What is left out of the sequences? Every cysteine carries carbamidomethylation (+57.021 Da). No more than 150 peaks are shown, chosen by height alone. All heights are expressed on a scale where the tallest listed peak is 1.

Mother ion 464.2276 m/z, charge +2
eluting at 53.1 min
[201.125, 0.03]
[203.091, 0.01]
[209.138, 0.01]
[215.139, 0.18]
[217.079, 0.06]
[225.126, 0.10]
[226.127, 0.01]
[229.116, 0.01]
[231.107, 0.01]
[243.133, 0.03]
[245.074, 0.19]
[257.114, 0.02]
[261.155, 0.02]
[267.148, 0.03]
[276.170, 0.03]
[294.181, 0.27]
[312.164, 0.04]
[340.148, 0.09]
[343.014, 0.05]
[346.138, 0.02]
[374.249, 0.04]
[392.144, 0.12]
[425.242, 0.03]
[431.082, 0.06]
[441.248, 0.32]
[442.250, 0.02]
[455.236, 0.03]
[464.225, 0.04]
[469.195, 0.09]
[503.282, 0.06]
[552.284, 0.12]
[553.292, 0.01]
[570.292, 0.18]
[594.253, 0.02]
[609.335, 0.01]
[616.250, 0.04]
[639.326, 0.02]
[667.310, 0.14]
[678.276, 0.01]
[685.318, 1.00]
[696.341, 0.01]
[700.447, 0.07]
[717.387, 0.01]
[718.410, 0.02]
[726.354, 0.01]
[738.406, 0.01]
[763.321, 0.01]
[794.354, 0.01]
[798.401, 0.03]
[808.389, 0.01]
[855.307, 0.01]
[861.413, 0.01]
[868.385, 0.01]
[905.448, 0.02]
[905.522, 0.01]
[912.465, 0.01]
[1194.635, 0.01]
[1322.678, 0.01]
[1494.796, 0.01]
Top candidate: EIDEFFK
Est. probability: 0.99
PTMs: none; Explained intensity: 75%; Bonds covered: 5 of 6; Observed mass: 926.441 Da
Fragment assignments:
m/z 201.125: int(ID-CO)
m/z 215.139: a2
m/z 229.116: int(ID)
m/z 243.133: b2
m/z 245.074: int(DE)
m/z 276.170: y2-H2O
m/z 294.181: y2
m/z 340.148: b3-H2O
m/z 392.144: int(DEF)
m/z 441.248: y3
m/z 442.250: y3 M+1
m/z 464.225: precursor++
m/z 469.195: b4-H2O
m/z 552.284: y4-H2O
m/z 553.292: y4-H2O M+1
m/z 570.292: y4
m/z 667.310: y5-H2O
m/z 685.318: y5
m/z 763.321: b6-H2O
m/z 798.401: y6

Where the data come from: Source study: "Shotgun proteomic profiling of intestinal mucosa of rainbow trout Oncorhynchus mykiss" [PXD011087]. Organism of origin: Oncorhynchus mykiss. Conditions of this sample: material: posterior intestinal mucosa; treatment: mock exposure (sterile tryptic soya broth); time: 3 days post exposure; extract: FASP tryptic digest. Proteolysis: trypsin. Instrument = TripleTOF 5600.